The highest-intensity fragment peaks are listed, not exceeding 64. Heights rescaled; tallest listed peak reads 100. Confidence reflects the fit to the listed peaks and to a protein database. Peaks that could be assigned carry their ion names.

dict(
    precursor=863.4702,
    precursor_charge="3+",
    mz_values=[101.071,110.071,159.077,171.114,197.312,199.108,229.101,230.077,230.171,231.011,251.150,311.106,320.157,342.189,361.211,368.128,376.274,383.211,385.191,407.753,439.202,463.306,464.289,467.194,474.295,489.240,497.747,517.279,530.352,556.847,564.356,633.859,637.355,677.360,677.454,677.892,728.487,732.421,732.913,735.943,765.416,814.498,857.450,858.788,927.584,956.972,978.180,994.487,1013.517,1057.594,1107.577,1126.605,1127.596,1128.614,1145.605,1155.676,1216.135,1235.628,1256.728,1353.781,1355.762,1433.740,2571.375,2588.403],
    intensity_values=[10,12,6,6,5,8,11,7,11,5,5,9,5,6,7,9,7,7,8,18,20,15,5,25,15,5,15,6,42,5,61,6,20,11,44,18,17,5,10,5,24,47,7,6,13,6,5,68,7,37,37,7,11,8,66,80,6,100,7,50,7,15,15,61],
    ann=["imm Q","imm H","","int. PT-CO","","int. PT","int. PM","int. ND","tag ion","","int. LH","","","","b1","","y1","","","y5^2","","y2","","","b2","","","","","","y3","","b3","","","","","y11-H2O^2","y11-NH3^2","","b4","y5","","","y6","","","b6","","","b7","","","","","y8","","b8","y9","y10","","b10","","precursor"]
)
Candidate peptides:
  [TMT6plex]-MLYQNDLQPTPMLHLTSK[TMT6plex] | 99%
Theoretical neutral mass: 2587.3908 Da; Precursor mass error: -0.8 ppm; Share of listed intensity explained: 61%; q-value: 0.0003

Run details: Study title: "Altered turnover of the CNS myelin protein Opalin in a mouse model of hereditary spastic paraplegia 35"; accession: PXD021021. The sample comes from Mus musculus. Sample details: material: brain myelin; mixed conditions: wild type and FA2H knockout at 6, 13 and 17 months. Enzymatic digestion was performed using trypsin. MS/MS acquired on LTQ Orbitrap Velos. The peak lists were processed by MaxQuant, which moves fragments of known charge to their 1+ m/z.